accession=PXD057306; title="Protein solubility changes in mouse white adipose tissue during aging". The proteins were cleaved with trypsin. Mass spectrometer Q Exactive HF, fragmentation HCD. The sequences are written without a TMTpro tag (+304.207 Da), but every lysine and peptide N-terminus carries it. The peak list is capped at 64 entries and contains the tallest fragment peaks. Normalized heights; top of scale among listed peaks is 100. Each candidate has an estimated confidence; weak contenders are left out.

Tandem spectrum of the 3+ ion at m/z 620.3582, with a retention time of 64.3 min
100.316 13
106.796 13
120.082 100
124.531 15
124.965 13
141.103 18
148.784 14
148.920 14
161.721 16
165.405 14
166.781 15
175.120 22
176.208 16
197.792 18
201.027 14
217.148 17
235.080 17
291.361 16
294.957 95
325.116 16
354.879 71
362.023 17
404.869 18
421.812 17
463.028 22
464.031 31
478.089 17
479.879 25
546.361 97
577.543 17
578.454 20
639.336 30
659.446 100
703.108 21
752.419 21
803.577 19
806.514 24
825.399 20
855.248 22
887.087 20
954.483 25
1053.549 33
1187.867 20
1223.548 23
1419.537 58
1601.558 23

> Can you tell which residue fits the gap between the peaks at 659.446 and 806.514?
Delta = 147.068; match: phenylalanine (F) (residue mass 147.068).

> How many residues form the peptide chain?
13 amino acid residues.

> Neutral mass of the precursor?
1858.053 Da, from (m/z − 1.00728) × 3.

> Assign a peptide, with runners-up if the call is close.
LQLFVSDIVNNHR
Chance of being right: 99%

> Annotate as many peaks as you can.
120.082: imm. F
659.446: b3
546.361: b2
1053.549: y9
639.336: y5
954.483: y8
806.514: b4
175.120: y1
752.419: y6

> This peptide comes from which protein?
unspecific monooxygenase (Cyp2j9, Q9CRQ9), residues 281 to 293.

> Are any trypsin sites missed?
No.